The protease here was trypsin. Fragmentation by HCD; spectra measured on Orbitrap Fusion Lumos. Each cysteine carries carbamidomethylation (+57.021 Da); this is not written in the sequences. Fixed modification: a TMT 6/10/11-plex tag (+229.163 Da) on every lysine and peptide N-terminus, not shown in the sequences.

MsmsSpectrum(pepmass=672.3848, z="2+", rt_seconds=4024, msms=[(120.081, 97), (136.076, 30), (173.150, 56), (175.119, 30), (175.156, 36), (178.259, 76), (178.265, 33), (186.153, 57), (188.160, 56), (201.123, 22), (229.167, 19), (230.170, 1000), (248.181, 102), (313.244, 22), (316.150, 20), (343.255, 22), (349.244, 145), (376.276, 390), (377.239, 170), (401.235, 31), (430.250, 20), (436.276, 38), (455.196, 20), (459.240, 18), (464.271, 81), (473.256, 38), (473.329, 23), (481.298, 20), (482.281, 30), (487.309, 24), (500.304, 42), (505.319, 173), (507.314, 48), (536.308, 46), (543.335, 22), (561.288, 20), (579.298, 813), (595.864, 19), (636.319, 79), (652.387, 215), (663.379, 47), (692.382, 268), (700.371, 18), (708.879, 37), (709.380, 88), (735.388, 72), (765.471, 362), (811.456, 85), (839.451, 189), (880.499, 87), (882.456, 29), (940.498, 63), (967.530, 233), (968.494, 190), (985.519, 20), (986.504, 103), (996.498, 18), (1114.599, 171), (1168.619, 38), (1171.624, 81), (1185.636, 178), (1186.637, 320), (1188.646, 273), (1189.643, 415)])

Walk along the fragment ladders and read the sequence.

Converting the precursor at m/z 672.3848 (2+) to neutral mass gives 1342.755 Da.

y ladder, starting at 19.018 for water plus a proton, read from the C-terminus:
y1 376.276: +357.258 = K(+229.16)
y2 505.319: +129.043 = E
y3 652.387: +147.068 = F
y4 765.471: +113.084 = L/I
y5 880.499: +115.028 = D
y6 967.530: +87.031 = S
From the final y ion to the full peptide (MH+): 376.23 = F with the terminal +229.16

b ions, from the N-terminus, starting at a proton (1.007):
b1 377.239: +376.232 = F with the terminal +229.16
b2 464.271: +87.032 = S
b3 579.298: +115.027 = D
b4 692.382: +113.084 = L/I
b5 839.451: +147.069 = F
b6 968.494: +129.043 = E
What is left from the last b ion to MH+ less water: 357.26 = K(+229.16)

So the match is FSDLFEK, and its mass works out to 1342.754 Da. These steps cannot tell L from I.

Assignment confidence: almost certain
Fragment assignments: 120.081 -> imm(F) | 230.170 -> tag ion | 316.150 -> int(SDL) | 349.244 -> a1 | 376.276 -> y1 | 377.239 -> b1 | 436.276 -> a2 | 464.271 -> b2 | 487.309 -> y2-H2O | 505.319 -> y2 | 561.288 -> b3-H2O | 579.298 -> b3 | 652.387 -> y3 | 663.379 -> prec-H2O++ | 692.382 -> b4 | 765.471 -> y4 | 811.456 -> a5 | 839.451 -> b5 | 880.499 -> y5 | 940.498 -> a6 | 967.530 -> y6 | 968.494 -> b6